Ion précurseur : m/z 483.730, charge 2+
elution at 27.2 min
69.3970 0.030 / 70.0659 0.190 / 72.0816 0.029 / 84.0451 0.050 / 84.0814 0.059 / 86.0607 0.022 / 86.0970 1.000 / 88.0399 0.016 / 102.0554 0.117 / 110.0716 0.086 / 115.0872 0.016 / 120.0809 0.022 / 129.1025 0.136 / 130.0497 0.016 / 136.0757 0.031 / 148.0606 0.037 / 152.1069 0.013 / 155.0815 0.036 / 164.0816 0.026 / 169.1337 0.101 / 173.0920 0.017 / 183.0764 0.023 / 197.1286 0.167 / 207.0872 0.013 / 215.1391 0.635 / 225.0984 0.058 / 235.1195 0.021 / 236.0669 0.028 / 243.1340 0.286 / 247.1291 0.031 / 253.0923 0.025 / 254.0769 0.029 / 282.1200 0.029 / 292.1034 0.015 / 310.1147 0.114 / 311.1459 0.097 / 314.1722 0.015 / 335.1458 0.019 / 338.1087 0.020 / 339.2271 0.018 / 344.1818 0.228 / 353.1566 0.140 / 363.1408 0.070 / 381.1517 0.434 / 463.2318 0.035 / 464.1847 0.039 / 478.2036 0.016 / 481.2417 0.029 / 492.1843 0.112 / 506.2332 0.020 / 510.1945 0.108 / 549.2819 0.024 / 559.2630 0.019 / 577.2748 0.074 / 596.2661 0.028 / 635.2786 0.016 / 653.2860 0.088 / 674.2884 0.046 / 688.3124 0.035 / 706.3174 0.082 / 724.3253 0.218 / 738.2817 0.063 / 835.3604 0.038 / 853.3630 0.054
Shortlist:
#1 LEAGDHPVE, 99%
PTMs: none; Molecular formula: C41H63N11O16; Cleavages seen: 8 of 8; Source protein: SPARC (SPARC, P09486); Position in protein: 206-214; Species: Homo sapiens; Measured neutral mass: 965.445 Da; Order taken from the database: none
What each peak is: 148.06 y1, 247.13 y2, 344.18 y3, 481.24 y4, 596.27 y5, 653.29 y6, 724.33 y7, 853.36 y8, 243.13 b2, 314.17 b3, 130.05 y1-H2O, 463.23 y4-H2O, 635.28 y6-H2O, 706.32 y7-H2O, 835.36 y8-H2O, 215.14 a2, 169.13 int PV-CO, 197.13 int PV, 225.10 int DH-CO, 235.12 int HP, 253.09 int DH, 310.11 int GDH, 381.15 int AGDH, 70.07 P immonium, 72.08 V immonium, 84.05 E-H2O immonium, 86.10 L/I immonium, 88.04 D immonium, 102.06 E immonium, 110.07 H immonium

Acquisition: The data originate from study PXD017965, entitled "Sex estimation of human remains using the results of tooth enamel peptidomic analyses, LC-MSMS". Sample: Homo sapiens. Recorded for this sample: material: tooth enamel (archaeological remains). No protease was added before measurement. The instrument was Q Exactive.